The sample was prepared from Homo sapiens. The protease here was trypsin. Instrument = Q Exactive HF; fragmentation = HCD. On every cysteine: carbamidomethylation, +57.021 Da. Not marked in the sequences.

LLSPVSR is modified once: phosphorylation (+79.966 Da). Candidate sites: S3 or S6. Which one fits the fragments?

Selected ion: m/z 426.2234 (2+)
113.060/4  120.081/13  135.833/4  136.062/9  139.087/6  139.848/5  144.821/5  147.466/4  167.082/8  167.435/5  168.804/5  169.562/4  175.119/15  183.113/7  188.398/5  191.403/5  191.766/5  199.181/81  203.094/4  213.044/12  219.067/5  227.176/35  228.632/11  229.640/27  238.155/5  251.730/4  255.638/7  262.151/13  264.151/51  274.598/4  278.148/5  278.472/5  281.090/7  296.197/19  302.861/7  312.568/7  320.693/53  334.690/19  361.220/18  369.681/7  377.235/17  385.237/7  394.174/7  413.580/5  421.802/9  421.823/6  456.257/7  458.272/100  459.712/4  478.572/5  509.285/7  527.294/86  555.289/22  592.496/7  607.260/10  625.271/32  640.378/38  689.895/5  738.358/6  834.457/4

The modification must be on S3, not on S6, to fit y4 2+ at 229.640, y3 at 361.220 and y4 at 458.272. S3 is the modified position, so the peptide reads LLS(ph)PVSR.

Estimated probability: 99%
Assigned peaks:
458.272 y4
527.294 y5-H3PO4
199.181 a2
320.693 y6-H3PO4 2+
264.151 y5-H3PO4 2+
640.378 y6-H3PO4
227.176 b2
625.271 y5
229.640 y4 2+
296.197 b3-H3PO4
361.220 y3
377.235 p-H3PO4 2+
175.119 y1
262.151 y2
607.260 y5-H2O
369.681 y6 2+
394.174 b3
281.090 int. LS(ph)
738.358 y6